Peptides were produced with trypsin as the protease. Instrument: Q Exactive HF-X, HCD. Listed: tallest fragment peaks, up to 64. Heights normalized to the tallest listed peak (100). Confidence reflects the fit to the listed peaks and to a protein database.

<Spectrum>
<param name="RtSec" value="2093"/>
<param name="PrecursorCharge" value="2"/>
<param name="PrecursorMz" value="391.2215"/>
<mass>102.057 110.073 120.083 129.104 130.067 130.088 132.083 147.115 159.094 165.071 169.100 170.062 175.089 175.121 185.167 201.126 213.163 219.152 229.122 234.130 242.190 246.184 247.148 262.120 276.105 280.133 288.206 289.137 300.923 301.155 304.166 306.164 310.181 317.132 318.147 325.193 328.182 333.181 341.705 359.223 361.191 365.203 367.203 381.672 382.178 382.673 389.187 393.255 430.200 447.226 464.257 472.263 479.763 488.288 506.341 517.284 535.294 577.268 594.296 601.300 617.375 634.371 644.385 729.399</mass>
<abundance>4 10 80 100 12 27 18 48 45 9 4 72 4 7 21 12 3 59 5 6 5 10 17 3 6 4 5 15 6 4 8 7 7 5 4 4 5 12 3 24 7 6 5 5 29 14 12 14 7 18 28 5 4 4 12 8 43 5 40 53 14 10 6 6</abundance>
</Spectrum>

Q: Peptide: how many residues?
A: 7 residues.

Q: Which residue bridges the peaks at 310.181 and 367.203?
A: The distance between the peaks is 57.022, which fits the residue mass of glycine (G), 57.021.

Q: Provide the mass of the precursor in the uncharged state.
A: The value is 780.428 Da, the product of (m/z − 1.00728) and 2.

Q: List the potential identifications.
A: FVAPGYK
Confidence: 99%
Next best: none found

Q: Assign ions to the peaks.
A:
| m/z | ion |
|---|---|
| 147.115 | y1 |
| 310.181 | y2 |
| 367.203 | y3 |
| 464.257 | y4 |
| 535.294 | y5 |
| 247.148 | b2 |
| 472.263 | b5 |
| 129.104 | y1-H2O |
| 130.088 | y1-NH3 |
| 447.226 | y4-NH3 |
| 219.152 | a2 |
| 318.147 | internal PGY |
| 325.193 | internal VAPG |
| 389.187 | internal APGY |
| 120.083 | immonium F |